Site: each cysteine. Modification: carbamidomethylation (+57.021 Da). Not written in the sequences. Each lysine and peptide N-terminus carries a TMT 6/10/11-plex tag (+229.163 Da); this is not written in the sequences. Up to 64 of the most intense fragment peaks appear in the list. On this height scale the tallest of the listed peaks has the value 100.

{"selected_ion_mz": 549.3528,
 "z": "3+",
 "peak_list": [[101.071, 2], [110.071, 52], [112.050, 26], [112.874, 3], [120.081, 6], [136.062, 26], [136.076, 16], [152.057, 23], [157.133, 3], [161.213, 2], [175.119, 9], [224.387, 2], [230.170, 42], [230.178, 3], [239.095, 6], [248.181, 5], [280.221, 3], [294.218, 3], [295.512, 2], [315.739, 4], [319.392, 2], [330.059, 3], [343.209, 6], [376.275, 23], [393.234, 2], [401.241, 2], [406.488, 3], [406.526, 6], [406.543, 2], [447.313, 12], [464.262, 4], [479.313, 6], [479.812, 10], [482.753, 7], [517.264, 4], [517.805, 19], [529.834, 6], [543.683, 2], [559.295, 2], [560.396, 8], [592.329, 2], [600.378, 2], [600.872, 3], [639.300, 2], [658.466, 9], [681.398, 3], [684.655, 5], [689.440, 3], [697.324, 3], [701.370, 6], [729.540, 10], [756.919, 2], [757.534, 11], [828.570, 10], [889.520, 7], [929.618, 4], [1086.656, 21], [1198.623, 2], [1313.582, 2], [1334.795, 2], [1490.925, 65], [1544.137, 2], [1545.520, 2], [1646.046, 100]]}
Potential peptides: {"KAVAEELAK": "high"}
PTMs: only the fixed ones | Elemental formula: C66[13C]12H135N14[15N]3O20 | Monoisotopic mass: 1645.0383 Da | Precursor mass error: -1.0 ppm | Matched intensity: 41% | Backbone bonds with an ion: 8 of 8 | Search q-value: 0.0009 | From protein: FAST kinase domain-containing protein 4 (TBRG4, Q969Z0) | Species: Homo sapiens
Fragment annotation:
230.170 intact tag
294.218 b1^2
376.275 y1
447.313 y2
479.313 b5^2
543.683 precursor-NH3^3
560.396 y3
600.378 b7^2
658.466 b2
689.440 y4
729.540 a3
757.534 b3
828.570 b4
889.520 y6
1086.656 b6
1646.046 precursor

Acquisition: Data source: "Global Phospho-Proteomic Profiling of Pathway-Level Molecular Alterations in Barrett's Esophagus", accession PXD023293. The sample was taken from Homo sapiens. Protein cleavage by trypsin. Acquisition instrument: Q Exactive HF-X. The peak lists were processed by MaxQuant, which moves fragments of known charge to their 1+ m/z.